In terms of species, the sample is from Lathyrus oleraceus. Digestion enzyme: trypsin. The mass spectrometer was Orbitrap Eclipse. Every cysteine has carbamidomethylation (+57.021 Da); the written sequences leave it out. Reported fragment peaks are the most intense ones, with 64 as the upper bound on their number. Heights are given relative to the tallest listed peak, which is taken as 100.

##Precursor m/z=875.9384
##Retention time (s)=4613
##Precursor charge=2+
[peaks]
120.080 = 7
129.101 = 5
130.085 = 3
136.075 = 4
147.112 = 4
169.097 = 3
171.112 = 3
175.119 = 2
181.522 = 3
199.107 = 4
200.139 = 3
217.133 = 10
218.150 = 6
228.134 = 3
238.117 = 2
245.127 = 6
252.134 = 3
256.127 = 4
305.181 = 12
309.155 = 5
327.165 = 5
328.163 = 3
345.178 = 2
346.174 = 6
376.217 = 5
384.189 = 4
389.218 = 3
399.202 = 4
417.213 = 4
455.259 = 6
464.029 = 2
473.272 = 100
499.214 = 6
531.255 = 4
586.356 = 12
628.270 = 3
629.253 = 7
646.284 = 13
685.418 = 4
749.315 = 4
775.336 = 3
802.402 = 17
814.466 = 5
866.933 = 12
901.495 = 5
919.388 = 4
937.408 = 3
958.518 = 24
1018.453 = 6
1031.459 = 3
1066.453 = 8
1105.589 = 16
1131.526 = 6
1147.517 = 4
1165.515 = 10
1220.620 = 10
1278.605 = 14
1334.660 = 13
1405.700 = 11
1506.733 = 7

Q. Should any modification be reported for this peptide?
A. No, none to report.

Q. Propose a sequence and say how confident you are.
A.
#1 FPTANDFGSEVIPASAK [secure]

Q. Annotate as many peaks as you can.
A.
120.08 → imm. F
129.10 → y1-H2O
130.09 → y1-NH3
147.11 → y1
169.10 → int. PA
171.11 → int. PT-CO
199.11 → int. PT
200.14 → y2-H2O
217.13 → a2
218.15 → y2
238.12 → int. PAS-H2O
245.13 → b2
256.13 → int. PAS
305.18 → y3
327.17 → int. PASA
328.16 → b3-H2O
346.17 → b3
376.22 → y4
384.19 → int. PTAN
389.22 → a4
399.20 → b4-H2O
417.21 → b4
455.26 → y5-H2O
473.27 → y5
499.21 → int. PTAND
531.26 → b5
586.36 → y6
628.27 → b6-H2O
629.25 → b6-NH3
646.28 → b6
685.42 → y7
775.34 → b7-H2O
802.40 → y16++
814.47 → y8
866.93 → precursor-H2O++
901.50 → y9
919.39 → b9-H2O
937.41 → b9
958.52 → y10
1066.45 → b10
1105.59 → y11
1147.52 → b11-H2O
1165.52 → b11
1220.62 → y12
1278.61 → b12
1334.66 → y13
1405.70 → y14
1506.73 → y15

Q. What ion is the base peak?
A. The ion y5 accounts for m/z 473.272: the last 5 residues (PASAK), charge 1+.